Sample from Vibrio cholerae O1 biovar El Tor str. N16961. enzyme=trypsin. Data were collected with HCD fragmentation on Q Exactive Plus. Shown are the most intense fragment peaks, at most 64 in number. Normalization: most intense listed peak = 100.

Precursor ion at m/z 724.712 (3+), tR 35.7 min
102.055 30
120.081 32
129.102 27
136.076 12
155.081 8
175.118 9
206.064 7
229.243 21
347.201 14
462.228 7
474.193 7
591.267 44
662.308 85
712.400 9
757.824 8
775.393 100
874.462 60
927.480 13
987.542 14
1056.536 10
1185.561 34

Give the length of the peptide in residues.
20 residues in total.

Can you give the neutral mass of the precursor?
2171.114 Da, calculated as (m/z − 1.00728) × 3.

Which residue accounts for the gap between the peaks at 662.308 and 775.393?
Gap 113.085: leucine or isoleucine (L/I), residue mass 113.084.

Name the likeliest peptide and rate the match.
IPAM[Oxidation]VIATNEELVIAEDTAR
Probability: 0.99
Other possibilities: none in contention

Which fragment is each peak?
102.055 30 imm(E)
120.081 32 none
129.102 27 none
136.076 12 none
155.081 8 none
175.118 9 y1
206.064 7 none
229.243 21 none
347.201 14 y3
462.228 7 y4
474.193 7 none
591.267 44 y5
662.308 85 y6
712.400 9 b7
757.824 8 none
775.393 100 y7
874.462 60 y8
927.480 13 b9
987.542 14 y9
1056.536 10 b10
1185.561 34 b11